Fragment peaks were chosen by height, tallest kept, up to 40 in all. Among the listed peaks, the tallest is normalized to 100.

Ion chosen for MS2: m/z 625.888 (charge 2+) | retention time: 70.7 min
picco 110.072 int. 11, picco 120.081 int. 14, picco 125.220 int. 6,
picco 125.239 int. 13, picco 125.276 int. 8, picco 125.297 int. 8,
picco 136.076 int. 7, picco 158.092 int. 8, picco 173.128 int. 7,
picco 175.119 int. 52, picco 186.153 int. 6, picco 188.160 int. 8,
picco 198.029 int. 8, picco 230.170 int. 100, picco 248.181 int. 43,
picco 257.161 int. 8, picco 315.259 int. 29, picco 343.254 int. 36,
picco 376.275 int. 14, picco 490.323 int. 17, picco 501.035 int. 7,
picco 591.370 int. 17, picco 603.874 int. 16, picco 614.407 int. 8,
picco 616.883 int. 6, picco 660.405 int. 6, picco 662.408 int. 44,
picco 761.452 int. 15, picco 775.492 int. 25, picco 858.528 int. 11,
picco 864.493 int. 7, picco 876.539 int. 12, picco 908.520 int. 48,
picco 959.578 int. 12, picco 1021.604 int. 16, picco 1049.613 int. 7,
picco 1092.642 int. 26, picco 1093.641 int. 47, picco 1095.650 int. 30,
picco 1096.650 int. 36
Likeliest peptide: (tmt)-IFTALTTVR - 99%
Formula: C55[13C]4H100N13[15N]O15
Monoisotopic mass: 1249.7597 Da
Cleavages seen: 7 of 8
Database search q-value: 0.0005
Peak identities:
- y1 +R, 175.119
- y6, 660.405
- y7 +T, 761.452
- y8 +F, 908.520
- b1 +(tmt)-I, 343.254
- b2 +F, 490.323
- b3 +T, 591.370
- b4 +A, 662.408
- b5 +L, 775.492
- b6 +T, 876.539
- y1-NH3, 158.092
- y2-NH3, 257.161
- b6-H2O, 858.528
- b7-H2O, 959.578
- a1, 315.259
- precursor-H2O²⁺, 616.883
- F immonium, 120.081
- intact tag, 230.170

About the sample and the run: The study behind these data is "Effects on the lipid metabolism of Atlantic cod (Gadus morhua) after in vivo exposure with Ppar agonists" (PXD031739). The sample was obtained from Gadus morhua. Sample conditions: material: liver. Protease used: trypsin. The peptide ions were fragmented by HCD; the mass spectrometer was Q Exactive.